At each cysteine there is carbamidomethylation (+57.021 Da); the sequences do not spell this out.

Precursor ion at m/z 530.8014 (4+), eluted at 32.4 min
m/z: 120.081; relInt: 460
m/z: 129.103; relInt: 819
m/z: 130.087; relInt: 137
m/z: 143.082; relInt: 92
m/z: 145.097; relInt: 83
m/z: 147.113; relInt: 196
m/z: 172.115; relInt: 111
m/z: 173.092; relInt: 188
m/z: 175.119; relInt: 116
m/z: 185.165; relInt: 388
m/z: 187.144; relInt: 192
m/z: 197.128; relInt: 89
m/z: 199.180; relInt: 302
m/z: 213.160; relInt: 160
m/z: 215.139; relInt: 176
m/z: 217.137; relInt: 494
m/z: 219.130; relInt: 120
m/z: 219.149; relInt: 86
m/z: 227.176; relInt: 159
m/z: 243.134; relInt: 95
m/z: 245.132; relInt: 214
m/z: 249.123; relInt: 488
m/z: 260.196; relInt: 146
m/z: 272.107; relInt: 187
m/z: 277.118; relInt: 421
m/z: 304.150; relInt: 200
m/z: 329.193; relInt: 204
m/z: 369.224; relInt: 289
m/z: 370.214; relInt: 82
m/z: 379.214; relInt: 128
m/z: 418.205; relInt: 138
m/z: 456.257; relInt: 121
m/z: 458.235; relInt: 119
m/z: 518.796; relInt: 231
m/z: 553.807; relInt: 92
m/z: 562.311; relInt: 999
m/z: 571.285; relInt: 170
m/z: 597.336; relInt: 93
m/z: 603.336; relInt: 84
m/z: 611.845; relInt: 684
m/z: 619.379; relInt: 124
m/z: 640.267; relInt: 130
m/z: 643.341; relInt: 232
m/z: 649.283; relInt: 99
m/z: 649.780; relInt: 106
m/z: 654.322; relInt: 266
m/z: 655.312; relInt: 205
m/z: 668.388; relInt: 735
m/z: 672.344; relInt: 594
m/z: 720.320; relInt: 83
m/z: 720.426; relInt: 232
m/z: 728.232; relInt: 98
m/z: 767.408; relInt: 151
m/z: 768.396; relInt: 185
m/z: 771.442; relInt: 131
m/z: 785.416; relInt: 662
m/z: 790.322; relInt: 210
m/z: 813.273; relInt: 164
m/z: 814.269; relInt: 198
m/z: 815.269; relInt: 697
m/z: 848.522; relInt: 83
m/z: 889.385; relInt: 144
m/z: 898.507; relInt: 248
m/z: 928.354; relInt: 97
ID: AAKQGDTILVSGMKTGSSKLK
Probability: 0.99
Elemental formula: C90H162N26O30S
Monoisotopic mass: 2119.1671 Da
Precursor mass error: +4.4 ppm
Bond coverage: 12 of 20
Protein: Nuclear pore membrane glycoprotein 210 (NUP210, Q8TEM1)
Location: 199-219
Organism: Homo sapiens
Residues whose order the peaks leave open: K3-G5, T7-I8, G12-M13, G16-K19
Annotation: 129.103 -> y1-H2O, 130.087 -> y1-NH3, 143.082 -> b2, 147.113 -> y1, 185.165 -> int(LV-CO), 187.144 -> int(TI-CO), 197.128 -> int(TI-H2O), 199.180 -> int(IL-CO), 213.160 -> int(LV), 215.139 -> int(TI), 227.176 -> int(IL), 260.196 -> y2, 456.257 -> b5, 518.796 -> y10(2+), 562.311 -> y11(2+), 571.285 -> b6, 603.336 -> y12-NH3(2+), 611.845 -> y12(2+), 619.379 -> y6, 654.322 -> b7-H2O, 668.388 -> y13(2+), 720.426 -> y7, 767.408 -> b8-H2O, 768.396 -> b8-NH3, 785.416 -> b8, 848.522 -> y8, 898.507 -> b9

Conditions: The sample is from Homo sapiens. Enzyme: trypsin. MS2 fragmentation method: HCD.